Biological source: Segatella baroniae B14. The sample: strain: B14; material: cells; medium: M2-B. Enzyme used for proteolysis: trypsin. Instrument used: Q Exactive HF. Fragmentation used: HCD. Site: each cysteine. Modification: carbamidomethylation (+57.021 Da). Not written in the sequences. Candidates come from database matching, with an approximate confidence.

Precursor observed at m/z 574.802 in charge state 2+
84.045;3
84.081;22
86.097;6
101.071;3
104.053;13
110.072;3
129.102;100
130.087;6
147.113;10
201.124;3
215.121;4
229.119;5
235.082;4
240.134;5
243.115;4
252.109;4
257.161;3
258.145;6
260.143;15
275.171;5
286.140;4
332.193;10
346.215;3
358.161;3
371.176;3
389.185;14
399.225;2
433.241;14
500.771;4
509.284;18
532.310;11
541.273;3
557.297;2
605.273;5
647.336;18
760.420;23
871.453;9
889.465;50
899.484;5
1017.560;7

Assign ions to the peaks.
147.113  y1 +K
275.171  y2 +Q
332.193  y3 +G
433.241  y4 +T
532.310  y5 +V
647.336  y6 +D
760.420  y7 +I
889.465  y8 +E
1017.560  y9 +K
509.284  y9²⁺
260.143  b2 +MK
389.185  b3 +E
129.102  y1-H2O
130.087  y1-NH3
257.161  y2-H2O
258.145  y2-NH3
871.453  y8-H2O
500.771  y9-NH3²⁺
243.115  b2-NH3
371.176  b3-H2O
201.124  int. VT
229.119  int. ID
358.161  int. EID
84.045  imm(E-H2O)
84.081  imm(K-NH3)
86.097  imm(L/I)
101.071  imm(Q)
104.053  imm(M)

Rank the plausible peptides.
MKEIDVTGQK (0.99)

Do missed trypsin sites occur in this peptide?
Missed cleavages: 1; C-terminal to K2.

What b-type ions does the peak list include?
b2 and b3.